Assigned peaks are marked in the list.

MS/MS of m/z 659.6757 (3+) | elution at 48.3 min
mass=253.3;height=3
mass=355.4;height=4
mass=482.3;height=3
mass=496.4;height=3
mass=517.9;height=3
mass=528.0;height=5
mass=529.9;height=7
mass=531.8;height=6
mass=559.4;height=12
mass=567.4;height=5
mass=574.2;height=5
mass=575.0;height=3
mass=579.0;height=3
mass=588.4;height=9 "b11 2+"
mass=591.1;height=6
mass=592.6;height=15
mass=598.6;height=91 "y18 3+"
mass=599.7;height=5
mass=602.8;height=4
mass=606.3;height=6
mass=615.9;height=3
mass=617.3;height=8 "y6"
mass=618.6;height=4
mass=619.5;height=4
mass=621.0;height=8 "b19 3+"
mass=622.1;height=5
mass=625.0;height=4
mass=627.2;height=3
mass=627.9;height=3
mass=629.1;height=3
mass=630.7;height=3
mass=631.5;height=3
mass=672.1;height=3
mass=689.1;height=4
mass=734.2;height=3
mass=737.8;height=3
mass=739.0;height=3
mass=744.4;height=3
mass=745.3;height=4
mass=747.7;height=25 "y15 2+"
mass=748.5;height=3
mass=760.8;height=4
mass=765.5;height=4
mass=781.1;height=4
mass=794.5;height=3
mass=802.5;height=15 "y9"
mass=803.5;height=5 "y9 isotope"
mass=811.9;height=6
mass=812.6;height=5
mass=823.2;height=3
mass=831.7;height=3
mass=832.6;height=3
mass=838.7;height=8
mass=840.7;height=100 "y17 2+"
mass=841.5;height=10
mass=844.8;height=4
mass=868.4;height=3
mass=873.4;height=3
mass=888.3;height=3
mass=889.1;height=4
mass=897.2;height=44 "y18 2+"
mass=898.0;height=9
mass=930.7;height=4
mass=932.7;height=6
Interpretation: LAIGEGQQHQLGGAKQAGDV (0.99)
Calculated mass: 1976.0076 Da | Intensity explained: 55% | Bond coverage: 6 of 19 | Protein match: Fibrinogen gamma chain (FGG, A0ABI0P1E8) | Location: 422-441 | Organism: Bos taurus | Measured neutral mass: 1976.005 Da

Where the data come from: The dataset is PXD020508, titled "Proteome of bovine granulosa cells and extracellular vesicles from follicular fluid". The biological material was derived from Bos taurus. Conditions of this sample: material: follicular fluid extracellular vesicles; setting: small antral follicles 3-6 mm; extract: SDS-PAGE 10 bands, in-gel trypsin digest. Peptides were produced with trypsin as the protease. Instrument of acquisition: LTQ Orbitrap Velos. MS2 resolution: low (0.5 m/z tolerance).